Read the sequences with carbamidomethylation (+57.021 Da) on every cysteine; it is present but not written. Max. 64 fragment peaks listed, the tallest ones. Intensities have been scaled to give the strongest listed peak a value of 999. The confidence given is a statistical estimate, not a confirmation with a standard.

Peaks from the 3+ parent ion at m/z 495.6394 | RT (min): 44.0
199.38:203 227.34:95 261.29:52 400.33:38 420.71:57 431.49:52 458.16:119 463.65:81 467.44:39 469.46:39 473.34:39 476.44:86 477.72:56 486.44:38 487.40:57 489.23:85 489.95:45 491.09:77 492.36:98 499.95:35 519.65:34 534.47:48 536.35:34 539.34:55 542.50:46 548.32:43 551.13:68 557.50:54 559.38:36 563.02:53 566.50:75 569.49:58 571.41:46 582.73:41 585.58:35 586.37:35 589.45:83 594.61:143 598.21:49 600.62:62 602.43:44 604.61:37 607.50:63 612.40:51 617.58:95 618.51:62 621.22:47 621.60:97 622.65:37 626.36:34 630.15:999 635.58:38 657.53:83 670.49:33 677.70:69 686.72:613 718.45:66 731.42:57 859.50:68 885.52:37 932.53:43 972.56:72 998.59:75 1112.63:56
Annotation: 261.29 = y2 +NK, 473.34 = y4 +VI, 602.43 = y5 +E, 731.42 = y6 +E, 859.50 = y7 +K, 972.56 = y8 +L, 594.61 = y10^2 +SK, 630.15 = y11^2 +A, 686.72 = y12^2 +L, 458.16 = y12^3, 227.34 = b2 +IL, 626.36 = b6, 199.38 = a2
Rank 1: ILASKLKEEVINK, probability 99%
Modifications: none; Calculated monoisotopic mass: 1483.8974 Da; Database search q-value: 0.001; Protein match: Cilia- and flagella-associated protein 36 (CFAP36, A0A6J0UXY4); Species: Pogona vitticeps; Precursor neutral mass: 1483.896 Da; Residues the ladder does not order: S4-K5, V10-I11, N12-K13

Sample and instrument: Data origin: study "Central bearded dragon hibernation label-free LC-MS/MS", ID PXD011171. In terms of species, the sample is from Pogona vitticeps. Tissue homogenized in RIPA buffer with protease inhibitors, trypsin digestion, nanoLC C18 60 min gradient, Orbitrap Fusion Lumos positive DDA, HCD with ion-trap MS2, label-free quantification, Mascot search. Proteolytic enzyme: trypsin. Spectra were acquired on Orbitrap Fusion Lumos. Fragment m/z values are accurate only to about 0.5.